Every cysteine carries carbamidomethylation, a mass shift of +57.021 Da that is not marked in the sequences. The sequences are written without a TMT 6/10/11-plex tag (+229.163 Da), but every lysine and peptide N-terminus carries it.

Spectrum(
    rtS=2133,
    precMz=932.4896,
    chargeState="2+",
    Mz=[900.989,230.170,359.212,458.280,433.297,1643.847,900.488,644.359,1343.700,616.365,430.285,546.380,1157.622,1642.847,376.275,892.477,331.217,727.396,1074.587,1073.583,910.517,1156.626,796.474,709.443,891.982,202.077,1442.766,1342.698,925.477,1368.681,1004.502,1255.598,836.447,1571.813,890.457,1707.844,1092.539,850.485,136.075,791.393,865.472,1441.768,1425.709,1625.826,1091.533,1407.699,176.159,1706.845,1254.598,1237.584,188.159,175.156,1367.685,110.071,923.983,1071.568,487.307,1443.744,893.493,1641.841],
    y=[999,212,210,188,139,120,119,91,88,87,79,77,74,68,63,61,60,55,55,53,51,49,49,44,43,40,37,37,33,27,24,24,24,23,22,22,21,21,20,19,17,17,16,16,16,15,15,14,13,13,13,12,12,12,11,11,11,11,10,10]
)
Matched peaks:
230.170: intact tag
359.212: b1
458.280: b2
433.297: y2
900.488: prec-CH4SO^2
644.359: b3
616.365: a3
430.285: a2
546.380: y3
376.275: y1
331.217: a1
727.396: b4-CH4SO
1074.587: y7 13C
1073.583: y7
910.517: y6
796.474: y5
709.443: y4
1342.698: y9-CH4SO
1004.502: b6-CH4SO
890.457: b5-CH4SO
1092.539: b7-CH4SO 13C
136.075: Imm-Y
791.393: b4
1441.768: y10-CH4SO
1091.533: b7-CH4SO
1254.598: b8-CH4SO
1367.685: b9-CH4SO
923.983: prec-NH3^2
893.493: y6-NH3
Plausible peptides: {"EVWM[Oxidation]YNSYLGK": 0.99}
Modifications: oxidation on M4; Formula: C81[13C]8H132N16[15N]2O23S; Theoretical neutral mass: 1862.9643 Da; Error: +0.2 ppm; Bonds covered: 10 of 10; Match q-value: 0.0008; Neutral mass: 1862.965 Da; Order taken from the database: none

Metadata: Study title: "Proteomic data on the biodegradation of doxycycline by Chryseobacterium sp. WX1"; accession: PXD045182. The origin of the sample is Chryseobacterium sp. P567. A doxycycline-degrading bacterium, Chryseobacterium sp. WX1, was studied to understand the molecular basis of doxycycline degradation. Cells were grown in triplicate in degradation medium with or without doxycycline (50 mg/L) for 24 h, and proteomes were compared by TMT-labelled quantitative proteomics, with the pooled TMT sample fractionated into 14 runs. Sample conditions: strain: WX1; material: cells; time: 24 h; medium: doxycycline degradation medium. Proteolysis was carried out with trypsin. Instrument = Orbitrap Exploris 480; fragmentation = HCD.